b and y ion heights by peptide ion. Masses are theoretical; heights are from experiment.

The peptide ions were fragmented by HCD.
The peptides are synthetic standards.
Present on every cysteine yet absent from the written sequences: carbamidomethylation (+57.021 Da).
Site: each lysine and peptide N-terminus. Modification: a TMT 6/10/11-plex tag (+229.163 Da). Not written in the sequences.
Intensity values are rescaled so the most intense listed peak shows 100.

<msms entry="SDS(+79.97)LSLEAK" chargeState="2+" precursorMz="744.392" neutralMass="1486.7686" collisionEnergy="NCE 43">
<MZ>317.202 376.276 432.229 447.313 576.355 689.440 776.472</MZ>
<rel_int>51.0 92.0 100.0 70.0 24.0 12.0 17.0</rel_int>
<assignment>"b1" "y1" "b2" "y2" "y3" "y4" "y5"</assignment>
</msms>

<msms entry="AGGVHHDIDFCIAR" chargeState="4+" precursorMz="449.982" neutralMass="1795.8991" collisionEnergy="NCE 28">
<MZ>120.081 175.119 180.124 246.156 260.139 301.826 333.673 339.521 359.240 377.863 394.722 415.250 426.886 452.235 508.777 514.319 519.271 566.291 639.825 651.378 666.339 719.840 720.346 781.366</MZ>
<rel_int>29.0 11.0 2.0 29.0 5.0 3.0 3.0 1.0 51.0 19.0 8.0 2.0 4.0 45.0 14.0 5.0 33.0 100.0 21.0 13.0 7.0 3.0 3.0 3.0</rel_int>
<assignment>"imm. F" "y1" "y3++" "y2" "y4++" "b7+++" "y5++" "b8+++" "y3" "b9+++" "b6++" "b3" "b10+++" "b7++" "b8++" "b4" "y4" "b9++" "b10++" "b5" "y5" "b11++" "y12++" "y6"</assignment>
</msms>

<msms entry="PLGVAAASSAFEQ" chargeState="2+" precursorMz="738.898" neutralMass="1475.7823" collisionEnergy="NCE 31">
<MZ>147.076 276.119 423.187 497.328 596.397 667.434 809.508 896.540 983.572 1054.609 1201.678 1330.720</MZ>
<rel_int>100.0 28.0 21.3 10.7 37.3 58.7 66.7 48.0 29.3 68.0 40.0 30.7</rel_int>
<assignment>"y1" "y2" "y3" "b3" "b4" "b5" "b7" "b8" "b9" "b10" "b11" "b12"</assignment>
</msms>

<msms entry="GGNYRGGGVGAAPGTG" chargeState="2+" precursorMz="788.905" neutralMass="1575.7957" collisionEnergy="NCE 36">
<MZ>177.087 234.108 287.192 331.161 344.213 402.198 458.256 474.746 524.280 552.791 588.310 621.319 623.828 672.354 700.865 751.389 777.421 1047.553 1104.575 1175.612 1246.649 1290.619</MZ>
<rel_int>18.2 9.1 3.6 100.0 1.8 14.6 5.5 1.8 3.6 18.2 63.6 5.5 67.3 10.9 20.0 10.9 3.6 3.6 5.5 14.6 30.9 1.8</rel_int>
<assignment>"y2" "y3" "b1" "y4" "b2" "y5" "b3" "b8++" "b9++" "b10++" "b11++" "b4" "b12++" "b13++" "b14++" "b15++" "b5" "b9" "b10" "b11" "b12" "y15"</assignment>
</msms>

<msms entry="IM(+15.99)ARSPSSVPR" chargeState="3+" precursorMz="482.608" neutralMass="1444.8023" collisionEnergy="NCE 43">
<MZ>175.119 186.124 272.172 321.682 343.254 359.218 371.240 402.734 443.249 458.272 478.767 490.290 494.776 538.292 545.304 561.327 642.357 729.389</MZ>
<rel_int>78.8 4.0 44.4 23.2 38.4 10.1 14.1 2.0 9.1 37.4 26.3 12.1 2.0 9.1 56.5 4.0 100.0 38.4</rel_int>
<assignment>"y1" "y3++" "y2" "y6++" "b1" "b4++" "y3" "b5++" "y8++" "y4" "y9++" "b2" "b7++" "b8++" "y5" "b3" "y6" "y7"</assignment>
</msms>

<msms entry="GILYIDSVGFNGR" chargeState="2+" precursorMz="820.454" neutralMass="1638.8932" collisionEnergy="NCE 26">
<MZ>175.119 232.140 287.192 346.183 400.276 493.252 513.360 550.273 649.342 676.423 736.374 789.507 851.401 904.534 964.485 991.566 1090.635 1127.548 1147.656 1240.632 1294.724 1353.716 1408.767 1465.789</MZ>
<rel_int>5.0 3.0 10.0 2.0 31.0 2.0 30.0 7.0 3.0 22.0 100.0 16.0 14.0 83.0 16.0 7.0 9.0 21.0 7.0 23.0 4.0 3.0 2.0 3.0</rel_int>
<assignment>"y1" "y2" "b1" "y3" "b2" "y4" "b3" "y5" "y6" "b4" "y7" "b5" "y8" "b6" "y9" "b7" "b8" "y10" "b9" "y11" "b10" "y12" "b11" "b12"</assignment>
</msms>

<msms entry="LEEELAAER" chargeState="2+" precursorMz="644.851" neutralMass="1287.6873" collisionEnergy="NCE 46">
<MZ>175.119 304.162 343.254 375.199 446.236 472.297 559.320 601.339 688.362 730.382 817.405 843.466 914.503 946.448 985.540</MZ>
<rel_int>100.0 9.0 28.0 8.0 11.0 39.0 20.0 54.0 11.0 97.0 9.0 25.0 9.0 6.0 1.0</rel_int>
<assignment>"y1" "y2" "b1" "y3" "y4" "b2" "y5" "b3" "y6" "b4" "y7" "b5" "b6" "y8" "b7"</assignment>
</msms>

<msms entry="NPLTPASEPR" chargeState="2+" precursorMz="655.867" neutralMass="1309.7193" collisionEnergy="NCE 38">
<MZ>175.119 272.172 344.213 441.266 488.246 554.350 559.283 655.398 757.384 823.488 870.468 910.520 967.521 1039.562 1136.615</MZ>
<rel_int>15.0 100.0 65.0 6.0 1.0 18.0 1.0 36.0 7.0 5.0 4.0 5.0 41.0 13.0 2.0</rel_int>
<assignment>"y1" "y2" "b1" "b2" "y4" "b3" "y5" "b4" "y7" "b6" "y8" "b7" "y9" "b8" "b9"</assignment>
</msms>

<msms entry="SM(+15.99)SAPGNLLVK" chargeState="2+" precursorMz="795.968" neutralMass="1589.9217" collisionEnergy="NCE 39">
<MZ>317.202 376.276 464.238 475.344 485.318 551.270 588.428 622.307 701.512 776.381 815.555 872.577 890.424 969.629 1003.508 1040.667 1116.592 1127.699 1215.661</MZ>
<rel_int>30.0 100.0 8.0 51.0 3.0 16.0 30.0 28.0 11.0 2.0 7.0 7.0 9.0 59.0 5.0 12.0 4.0 8.0 2.0</rel_int>
<assignment>"b1" "y1" "b2" "y2" "y7++" "b3" "y3" "b4" "y4" "b6" "y5" "y6" "b7" "y7" "b8" "y8" "b9" "y9" "b10"</assignment>
</msms>

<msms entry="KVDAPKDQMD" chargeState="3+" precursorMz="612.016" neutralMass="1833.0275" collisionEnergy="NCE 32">
<MZ>134.045 265.085 294.218 343.752 393.144 401.265 436.784 663.939 721.453 785.482 801.523 865.429 872.561 962.481 1033.519 1148.546 1247.614</MZ>
<rel_int>3.0 2.0 6.0 5.0 1.0 100.0 12.0 2.0 6.0 3.0 6.0 2.0 3.0 8.0 17.0 2.0 2.0</rel_int>
<assignment>"y1" "y2" "b1++" "b2++" "y3" "b3++" "b4++" "b6++" "b7++" "b8++" "b3" "y5" "b4" "y6" "y7" "y8" "y9"</assignment>
</msms>